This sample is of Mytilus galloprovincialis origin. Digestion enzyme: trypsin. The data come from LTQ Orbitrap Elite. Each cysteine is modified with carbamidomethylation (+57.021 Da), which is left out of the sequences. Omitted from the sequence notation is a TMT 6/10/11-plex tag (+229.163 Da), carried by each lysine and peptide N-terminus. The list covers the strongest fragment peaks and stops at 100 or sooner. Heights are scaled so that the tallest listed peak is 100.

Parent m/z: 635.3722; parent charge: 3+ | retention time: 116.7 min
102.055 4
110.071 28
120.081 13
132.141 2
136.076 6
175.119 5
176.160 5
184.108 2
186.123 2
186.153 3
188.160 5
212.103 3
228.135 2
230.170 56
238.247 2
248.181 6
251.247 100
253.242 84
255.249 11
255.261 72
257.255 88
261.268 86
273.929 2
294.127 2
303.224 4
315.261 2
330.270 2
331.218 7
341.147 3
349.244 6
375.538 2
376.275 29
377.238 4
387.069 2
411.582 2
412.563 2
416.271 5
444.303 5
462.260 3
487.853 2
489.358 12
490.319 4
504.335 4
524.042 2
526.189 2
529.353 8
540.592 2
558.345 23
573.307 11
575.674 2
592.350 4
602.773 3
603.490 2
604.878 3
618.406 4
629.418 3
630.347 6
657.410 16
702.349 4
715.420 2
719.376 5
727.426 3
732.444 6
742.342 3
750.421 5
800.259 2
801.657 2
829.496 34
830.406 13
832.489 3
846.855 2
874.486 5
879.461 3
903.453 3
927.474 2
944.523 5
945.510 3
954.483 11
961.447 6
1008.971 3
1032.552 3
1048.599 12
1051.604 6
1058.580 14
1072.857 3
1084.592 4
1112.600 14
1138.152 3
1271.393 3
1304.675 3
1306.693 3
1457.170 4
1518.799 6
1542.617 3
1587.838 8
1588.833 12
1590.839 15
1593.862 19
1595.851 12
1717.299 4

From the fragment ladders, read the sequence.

From precursor m/z 635.3722 and charge 3+, the neutral mass comes to 1903.095 Da.

The y-ion series, read from the C-terminus, with a start of 19.018 (water plus a proton):
y1 376.275: +357.257 = K(+229.16)
y2 489.358: +113.083 = L/I
y3 618.406: +129.048 = E
y4 732.444: +114.038 = N
y5 829.496: +97.052 = P
y6 944.523: +115.027 = D
Delta (MH+ - last y): 959.58 = residues not identified by this step

The b ions, taken from the N-terminus, build up from a proton (1.007):
b1 331.218: +330.211 = T with the terminal +229.16
b2 444.303: +113.085 = L/I
b3 558.345: +114.042 = N
b4 657.410: +99.065 = V

From b 657.410, y 944.523 and the neutral mass: 303.18 = a gap consistent with F + R

Together the steps give TLNV(303.18 Da)DPNELK, with each open stretch written as its mass. L = Leu or Ile.

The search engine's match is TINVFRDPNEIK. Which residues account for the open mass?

303.18 Da is FR, whose residues add up to 303.170.
Peptide mass: 1903.093 Da (calculated).

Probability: 99%
Assignments: y1+ (376.275) | y2+ (489.358) | y3+ (618.406) | y4+ (732.444) | y5+ (829.496) | y6+ (944.523) | b1+ (331.218) | b2+ (444.303) | b3+ (558.345) | b4+ (657.410) | y4-NH3+ (715.420) | b7-NH3+ (1058.580) | a1+ (303.224) | a4+ (629.418) | E immonium (102.055) | F immonium (120.081) | tag ion (230.170)